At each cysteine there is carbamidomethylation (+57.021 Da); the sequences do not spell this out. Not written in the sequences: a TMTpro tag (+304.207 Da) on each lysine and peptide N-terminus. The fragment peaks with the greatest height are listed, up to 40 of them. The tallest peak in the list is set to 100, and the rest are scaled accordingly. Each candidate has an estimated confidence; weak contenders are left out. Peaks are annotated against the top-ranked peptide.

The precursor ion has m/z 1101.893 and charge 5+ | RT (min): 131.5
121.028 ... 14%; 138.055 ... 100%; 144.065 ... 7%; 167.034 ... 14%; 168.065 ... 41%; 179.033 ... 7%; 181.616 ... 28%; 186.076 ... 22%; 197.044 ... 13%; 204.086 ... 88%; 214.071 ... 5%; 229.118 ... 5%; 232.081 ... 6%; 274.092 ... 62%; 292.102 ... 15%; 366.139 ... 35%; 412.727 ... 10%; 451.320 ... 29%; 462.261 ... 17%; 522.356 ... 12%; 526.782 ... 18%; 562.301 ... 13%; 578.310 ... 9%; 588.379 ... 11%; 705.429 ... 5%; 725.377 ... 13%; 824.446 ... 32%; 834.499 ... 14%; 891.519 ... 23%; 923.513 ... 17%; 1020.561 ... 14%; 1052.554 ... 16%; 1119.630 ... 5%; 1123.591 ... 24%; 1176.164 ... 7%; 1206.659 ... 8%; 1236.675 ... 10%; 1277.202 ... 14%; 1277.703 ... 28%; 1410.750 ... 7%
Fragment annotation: no ion series assigned
Sequences that fit: no confident match

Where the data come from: Derived from Homo sapiens. The sample: strain: RPE1; material: cells; tmt mix: wild type and Cdh1 mutant, barasertib and untreated. Protease: trypsin. Instrument: Orbitrap Eclipse; fragmentation: HCD.